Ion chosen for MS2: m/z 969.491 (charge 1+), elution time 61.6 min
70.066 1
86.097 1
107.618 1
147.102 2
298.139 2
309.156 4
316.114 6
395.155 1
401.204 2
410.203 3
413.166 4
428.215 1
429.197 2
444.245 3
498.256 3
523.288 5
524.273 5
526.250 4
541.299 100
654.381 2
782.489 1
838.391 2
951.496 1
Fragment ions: 541.299 = y5, 316.114 = b3, 524.273 = y5-NH3, 523.288 = y5-H2O, 526.250 = b5, 309.156 = internal-PPN, 498.256 = a5, 410.203 = internal-PPNT, 444.245 = y4, 654.381 = y6, 838.391 = b8, 429.197 = b4, 401.204 = a4, 86.097 = L/I immonium, 70.066 = P immonium
Putative IDs:
1. AEDLPPNTL (very strong)
Mods: none; Calculated monoisotopic mass: 968.4815 Da; Explained intensity: 92%; Bond coverage: 4 of 8; From protein: Protein strawberry notch homolog 1 (SBNO1, A3KN83); Protein positions: 866-874; Species: Homo sapiens; Measured neutral mass: 968.484 Da

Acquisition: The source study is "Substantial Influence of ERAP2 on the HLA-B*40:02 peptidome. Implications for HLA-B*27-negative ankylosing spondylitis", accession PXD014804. Sampled organism(s): Homo sapiens. Sample conditions: strain: HMy2.C1R transfected with HLA-B*40:02; material: B lymphoblastoid cells; extract: HLA class I-bound peptides (W6/32 immunoaffinity, acid elution). Digestion protocol: none (no protease). Instrument: Q Exactive; fragmentation: HCD.